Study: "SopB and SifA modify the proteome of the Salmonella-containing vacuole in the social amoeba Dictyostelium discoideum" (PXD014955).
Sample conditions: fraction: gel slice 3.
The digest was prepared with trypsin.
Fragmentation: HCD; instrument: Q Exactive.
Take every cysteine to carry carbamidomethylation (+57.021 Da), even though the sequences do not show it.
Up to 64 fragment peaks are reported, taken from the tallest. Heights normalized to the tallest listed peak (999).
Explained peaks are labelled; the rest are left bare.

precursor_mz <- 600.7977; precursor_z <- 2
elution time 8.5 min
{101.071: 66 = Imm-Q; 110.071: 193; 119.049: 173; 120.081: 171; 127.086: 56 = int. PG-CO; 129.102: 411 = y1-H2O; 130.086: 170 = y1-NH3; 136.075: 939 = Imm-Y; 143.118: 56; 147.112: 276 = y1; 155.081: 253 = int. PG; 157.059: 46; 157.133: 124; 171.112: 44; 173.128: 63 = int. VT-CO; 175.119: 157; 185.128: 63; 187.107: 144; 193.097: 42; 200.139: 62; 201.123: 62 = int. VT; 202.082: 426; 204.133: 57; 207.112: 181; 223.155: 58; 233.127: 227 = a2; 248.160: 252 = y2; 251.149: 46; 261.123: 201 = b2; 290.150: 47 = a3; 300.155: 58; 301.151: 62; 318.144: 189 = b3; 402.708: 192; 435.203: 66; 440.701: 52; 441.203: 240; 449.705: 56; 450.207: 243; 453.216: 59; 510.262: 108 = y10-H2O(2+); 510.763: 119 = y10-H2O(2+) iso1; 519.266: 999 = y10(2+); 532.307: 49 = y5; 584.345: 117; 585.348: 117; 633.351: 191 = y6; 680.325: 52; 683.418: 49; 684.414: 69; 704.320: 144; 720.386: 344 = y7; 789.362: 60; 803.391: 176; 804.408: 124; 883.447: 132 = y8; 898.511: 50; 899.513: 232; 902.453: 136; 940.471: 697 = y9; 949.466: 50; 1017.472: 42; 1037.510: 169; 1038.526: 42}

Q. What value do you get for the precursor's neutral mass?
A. First m/z − 1.00728, then × 2: 1199.581 Da.

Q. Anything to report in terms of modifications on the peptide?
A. The answer is no.

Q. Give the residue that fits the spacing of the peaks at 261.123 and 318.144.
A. The step is 57.021; glycine (G) has residue mass 57.021 and matches it.

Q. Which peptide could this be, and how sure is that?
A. YPGYSTQGVTK (99%)
Probable co-eluting peptide: SNVSQVAIQPR (2+), giving y1 175.119, b2 202.082, b3 301.151, y5 584.345, y6 683.418, y8 898.511